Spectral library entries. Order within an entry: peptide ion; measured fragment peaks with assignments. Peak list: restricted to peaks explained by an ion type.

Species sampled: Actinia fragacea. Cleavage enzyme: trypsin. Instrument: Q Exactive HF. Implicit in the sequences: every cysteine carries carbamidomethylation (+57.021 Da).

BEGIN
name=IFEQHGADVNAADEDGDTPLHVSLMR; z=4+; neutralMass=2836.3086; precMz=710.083
peak_mz;Height;annotation
101.071;0.077;imm. Q
102.055;0.126;imm. E
110.071;0.317;imm. H
115.086;0.084;internal AA-28
120.081;0.507;imm. F
143.081;0.075;internal AA
158.092;0.131;y1-17
173.128;0.113;internal SL-28
175.119;0.313;y1
183.148;0.102;internal PL-28
186.086;0.139;internal NA
187.070;0.138;internal AD
201.122;0.080;internal SL
211.143;0.088;internal PL
215.102;0.075;internal DV
217.082;0.195;internal DT
233.164;0.456;a2
245.076;0.257;internal DE
258.106;0.092;internal EQ
261.159;0.171;b2
288.081;0.074;internal DGD
306.157;0.091;y2
360.102;0.082;internal DED
371.703;0.177;y6(2+)
419.241;0.083;y3
428.244;0.102;y7(2+)
449.704;0.133;b8(2+)
476.771;0.450;y8(2+)
499.238;0.081;b9(2+)
506.273;0.638;y4
527.295;0.360;y9(2+)
556.259;0.210;b10(2+)
591.777;0.200;b11(2+)
604.311;0.092;y11-18(2+)
605.341;0.495;y5
613.319;0.326;y11(2+)
670.834;0.354;y12(2+)
726.342;0.174;y13-18(2+)
735.353;0.225;y13(2+)
742.400;0.578;y6
783.369;0.107;b7
783.860;0.102;y14-18(2+)
784.367;0.149;y14-18(2+) M+1
792.866;0.625;y14(2+)
828.386;0.367;y15(2+)
855.480;0.135;y7
863.899;0.103;y16(2+)
898.402;0.568;b8
952.536;1.000;y8
997.470;0.336;b9
1053.581;0.246;y9
1111.514;0.289;b10
1168.613;0.083;y10
1182.546;0.135;b11
1225.625;0.102;y11
1340.652;0.104;y12
END
Probability correct: 99%

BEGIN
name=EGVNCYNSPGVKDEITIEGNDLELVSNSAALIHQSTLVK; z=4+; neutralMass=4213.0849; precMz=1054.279
peak_mz;Height;annotation
102.055;0.114;a1
129.102;0.370;y1-18
130.086;0.128;y1-17
147.112;0.337;y1
169.060;0.126;b2-18
187.071;0.537;b2
187.144;0.333;internal IT-28
214.118;0.123;internal VN
215.138;0.343;internal IT
243.133;0.301;internal EI
246.180;0.268;y2
268.128;0.181;b3-18
275.080;0.226;internal NC
286.139;0.221;b3
287.098;0.145;internal GND
344.180;0.134;internal EIT
355.160;0.146;internal KDE-18
358.159;0.164;internal DEI
359.264;0.149;y3
373.169;0.106;internal KDE
382.171;0.315;b4-18
383.152;0.094;b4-17
400.181;0.333;b4
406.733;0.115;y7(2+)
416.139;0.240;internal EGND
438.143;0.184;internal NCY
460.311;0.131;y4
486.254;0.143;internal KDEI
542.201;0.539;b5-18
547.343;0.293;y5
560.211;0.137;b5
626.313;0.249;internal PGVKDE
675.401;0.358;y6
691.391;0.106;y13(2+)
723.272;0.093;b6
734.906;0.479;y14(2+)
775.328;0.162;b14(2+)
784.440;0.367;y15(2+)
812.459;1.000;y7
840.982;0.399;y16(2+)
873.391;0.269;b16-18(2+)
882.393;0.115;b16(2+)
905.503;0.377;y17(2+)
907.330;0.260;b8-17
924.347;0.192;b8
925.541;0.467;y8
953.530;0.143;y18-17(2+)
962.045;0.262;y18(2+)
1019.559;0.165;y19(2+)
1038.627;0.346;y9
1076.579;0.128;y20(2+)
1096.583;0.120;y21-17(2+)
1097.584;0.211;y31(3+)
1105.090;0.592;y21(2+)
1109.665;0.372;y10
1160.604;0.156;y22-18(2+)
1169.612;0.668;y22(2+)
1177.490;0.134;b11
1180.701;0.264;y11
1226.154;0.259;y23(2+)
1267.725;0.249;y12
1276.678;0.364;y24(2+)
1381.779;0.263;y13
1468.807;0.943;y14
1531.642;0.099;b14-18
1532.638;0.106;b14-17
1567.874;0.325;y15
1662.731;0.119;b15
1680.962;0.153;y16
END
Probability correct: 99%

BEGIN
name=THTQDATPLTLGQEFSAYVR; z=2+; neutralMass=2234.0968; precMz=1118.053
peak_mz;Height;annotation
110.071;0.059;imm. H
120.081;0.036;imm. F
175.119;0.130;y1
211.118;0.047;a2
239.113;0.679;b2
322.151;0.047;b3-18
340.160;0.194;b3
450.212;0.085;b4-18
468.219;0.059;b4
565.236;0.085;b5-18
583.246;0.150;b5
595.320;0.069;y5
636.272;0.117;b6-18
654.282;0.184;b6
727.333;0.037;a7
737.316;0.299;b7-18
755.328;0.286;b7
965.465;0.049;b9
1056.508;0.334;y9
1067.525;0.062;y19(2+)
1109.051;0.358;p-18(2+)
1169.590;0.133;y10
1270.636;0.121;y11
1480.774;1.000;y13
1581.834;0.221;y14
1652.857;0.203;y15
1767.890;0.174;y16
1895.955;0.092;y17
1978.968;0.058;y18-18
END
Probability correct: 99%

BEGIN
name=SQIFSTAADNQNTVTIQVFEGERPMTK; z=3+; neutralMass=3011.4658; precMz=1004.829
peak_mz;Height;annotation
120.081;0.070;imm. F
129.102;0.052;y1-18
187.144;0.116;internal TI-28
199.071;0.058;b2-17
215.138;0.043;internal TI
216.097;1.000;b2
311.171;0.034;b3-18
329.181;0.426;b3
476.249;0.136;b4
545.269;0.028;b5-18
632.349;0.048;y5
818.415;0.259;y7
925.470;0.031;y16(2+)
947.457;0.078;y8
1046.522;0.103;y18(2+)
1094.526;0.213;y9
1104.032;0.083;y19(2+)
1131.045;0.033;y20-17(2+)
1139.553;0.112;y20(2+)
1166.560;0.038;y21-17(2+)
1175.076;0.128;y21(2+)
1176.566;0.040;y10-17
1193.594;0.143;y10
1225.592;0.063;y22(2+)
1269.113;0.154;b23(2+)
1304.628;0.039;y11-17
1321.655;0.232;y11
1333.639;0.028;y24-18(2+)
1342.651;0.099;y24(2+)
1343.152;0.192;y24(2+) M+1
1399.177;0.029;y25(2+)
1434.745;0.080;y12
1535.783;0.222;y13
1634.838;0.054;y14
1735.886;0.040;y15
1849.942;0.056;y16
END
Probability correct: 99%